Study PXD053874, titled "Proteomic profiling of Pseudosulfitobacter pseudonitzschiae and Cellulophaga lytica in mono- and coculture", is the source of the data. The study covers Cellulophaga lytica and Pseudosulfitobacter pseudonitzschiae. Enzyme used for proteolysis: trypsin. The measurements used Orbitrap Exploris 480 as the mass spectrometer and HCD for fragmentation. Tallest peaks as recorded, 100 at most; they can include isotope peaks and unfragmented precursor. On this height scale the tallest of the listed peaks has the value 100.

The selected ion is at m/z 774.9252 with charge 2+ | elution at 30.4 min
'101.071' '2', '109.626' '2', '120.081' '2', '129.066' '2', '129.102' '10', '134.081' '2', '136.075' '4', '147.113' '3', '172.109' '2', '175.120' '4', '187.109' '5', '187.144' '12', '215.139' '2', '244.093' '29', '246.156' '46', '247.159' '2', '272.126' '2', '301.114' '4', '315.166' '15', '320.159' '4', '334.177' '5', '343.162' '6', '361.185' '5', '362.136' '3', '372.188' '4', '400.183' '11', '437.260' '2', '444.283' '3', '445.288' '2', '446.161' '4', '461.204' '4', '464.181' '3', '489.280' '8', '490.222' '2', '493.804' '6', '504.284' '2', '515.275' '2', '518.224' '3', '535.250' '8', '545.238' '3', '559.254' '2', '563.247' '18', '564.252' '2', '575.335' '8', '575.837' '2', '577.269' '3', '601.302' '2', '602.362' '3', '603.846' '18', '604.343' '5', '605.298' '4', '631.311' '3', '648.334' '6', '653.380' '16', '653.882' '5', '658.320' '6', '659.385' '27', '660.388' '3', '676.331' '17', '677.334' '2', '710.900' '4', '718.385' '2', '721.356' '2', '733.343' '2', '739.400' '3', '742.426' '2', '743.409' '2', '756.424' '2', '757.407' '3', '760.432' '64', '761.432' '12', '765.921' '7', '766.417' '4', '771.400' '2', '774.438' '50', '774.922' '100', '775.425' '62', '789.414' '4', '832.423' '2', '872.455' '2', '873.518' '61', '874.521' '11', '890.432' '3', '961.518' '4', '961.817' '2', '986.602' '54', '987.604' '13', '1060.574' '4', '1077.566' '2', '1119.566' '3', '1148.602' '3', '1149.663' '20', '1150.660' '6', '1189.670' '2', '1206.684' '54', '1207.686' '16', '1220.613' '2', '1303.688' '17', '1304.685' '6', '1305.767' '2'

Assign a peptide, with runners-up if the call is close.
1. AGDVGYLITGIKDAR (0.99)

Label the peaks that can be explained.
101.07 (a(2)), 129.07 (b(2)), 136.08 (immonium Y), 175.12 (y(1)), 187.14 (int(IT-CO)), 215.14 (int(IT)), 244.09 (b(3)), 246.16 (y(2)), 247.16 (y(2) M+1), 272.13 (int(GDV)), 315.17 (a(4)), 320.16 (int(VGY)), 334.18 (int(GYL)), 343.16 (b(4)), 361.19 (y(3)), 372.19 (a(5)), 400.18 (b(5)), 437.26 (y(8)(2+)), 489.28 (y(4)), 493.80 (y(9)(2+)), 535.25 (a(6)), 545.24 (b(6)-H2O), 563.25 (b(6)), 564.25 (b(6) M+1), 575.34 (y(10)(2+)), 575.84 (y(10)(2+) M+1), 602.36 (y(5)), 603.85 (y(11)(2+)), 604.34 (y(11)(2+) M+1), 648.33 (a(7)), 653.38 (y(12)(2+)), 653.88 (y(12)(2+) M+1), 658.32 (b(7)-H2O), 659.39 (y(6)), 660.39 (y(6) M+1), 676.33 (b(7)), 677.33 (b(7) M+1), 710.90 (y(13)(2+)), 739.40 (y(14)(2+)), 742.43 (y(7)-H2O), 743.41 (y(7)-NH3), 760.43 (y(7)), 761.43 (y(7) M+1), 765.92 (prec-H2O(2+)), 766.42 (prec-H2O(2+) M+1), 771.40 (b(8)-H2O), 774.92 (prec(2+)), 775.43 (prec(2+) M+1), 789.41 (b(8)), 872.46 (b(9)-H2O), 873.52 (y(8)), 874.52 (y(8) M+1), 986.60 (y(9)), 987.60 (y(9) M+1), 1060.57 (b(11)), 1149.66 (y(10)), 1150.66 (y(10) M+1), 1189.67 (y(11)-NH3), 1206.68 (y(11)), 1207.69 (y(11) M+1), 1303.69 (b(13)), 1304.69 (b(13) M+1)

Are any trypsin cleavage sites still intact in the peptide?
1; cleavage was missed after K12.

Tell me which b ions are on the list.
b2, b3, b4, b5, b6, b7, b8, b11 and b13.